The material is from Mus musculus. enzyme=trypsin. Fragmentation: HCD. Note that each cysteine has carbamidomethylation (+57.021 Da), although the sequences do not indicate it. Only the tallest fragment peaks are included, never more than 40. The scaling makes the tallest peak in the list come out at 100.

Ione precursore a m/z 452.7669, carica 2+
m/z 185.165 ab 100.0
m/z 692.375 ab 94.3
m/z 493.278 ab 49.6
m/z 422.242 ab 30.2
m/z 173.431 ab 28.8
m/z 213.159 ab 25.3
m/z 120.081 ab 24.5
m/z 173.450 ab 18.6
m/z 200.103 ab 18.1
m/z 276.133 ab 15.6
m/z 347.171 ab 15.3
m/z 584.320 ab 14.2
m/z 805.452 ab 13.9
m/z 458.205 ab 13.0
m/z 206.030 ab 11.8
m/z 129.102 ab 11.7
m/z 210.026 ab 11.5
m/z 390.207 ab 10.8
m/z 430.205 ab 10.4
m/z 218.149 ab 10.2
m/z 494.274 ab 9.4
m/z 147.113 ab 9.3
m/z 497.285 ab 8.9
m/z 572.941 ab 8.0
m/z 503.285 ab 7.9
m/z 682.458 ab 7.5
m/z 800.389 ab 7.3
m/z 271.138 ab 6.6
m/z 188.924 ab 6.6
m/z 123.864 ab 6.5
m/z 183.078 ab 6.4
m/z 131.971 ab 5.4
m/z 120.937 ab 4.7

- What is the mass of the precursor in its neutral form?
  Taking the proton mass 1.00728 off the m/z and then multiplying by 2 gives 903.519 Da.

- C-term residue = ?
  Lysine, symbol K.

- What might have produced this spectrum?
  1) VIAQAGFAK (confidence 99%)

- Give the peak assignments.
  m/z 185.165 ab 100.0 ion a_2
m/z 692.375 ab 94.3 ion y_7
m/z 493.278 ab 49.6 ion y_5
m/z 422.242 ab 30.2 ion y_4
m/z 173.431 ab 28.8 ion ?
m/z 213.159 ab 25.3 ion b_2
m/z 120.081 ab 24.5 ion F immonium
m/z 173.450 ab 18.6 ion ?
m/z 200.103 ab 18.1 ion AQ internal
m/z 276.133 ab 15.6 ion AGF internal
m/z 347.171 ab 15.3 ion AGFA internal
m/z 584.320 ab 14.2 ion ?
m/z 805.452 ab 13.9 ion y_8
m/z 458.205 ab 13.0 ion ?
m/z 206.030 ab 11.8 ion ?
m/z 129.102 ab 11.7 ion y_1-H2O
m/z 210.026 ab 11.5 ion ?
m/z 390.207 ab 10.8 ion ?
m/z 430.205 ab 10.4 ion ?
m/z 218.149 ab 10.2 ion y_2
m/z 494.274 ab 9.4 ion ?
m/z 147.113 ab 9.3 ion y_1
m/z 497.285 ab 8.9 ion ?
m/z 572.941 ab 8.0 ion ?
m/z 503.285 ab 7.9 ion ?
m/z 682.458 ab 7.5 ion ?
m/z 800.389 ab 7.3 ion ?
m/z 271.138 ab 6.6 ion ?
m/z 188.924 ab 6.6 ion ?
m/z 123.864 ab 6.5 ion ?
m/z 183.078 ab 6.4 ion ?
m/z 131.971 ab 5.4 ion ?
m/z 120.937 ab 4.7 ion ?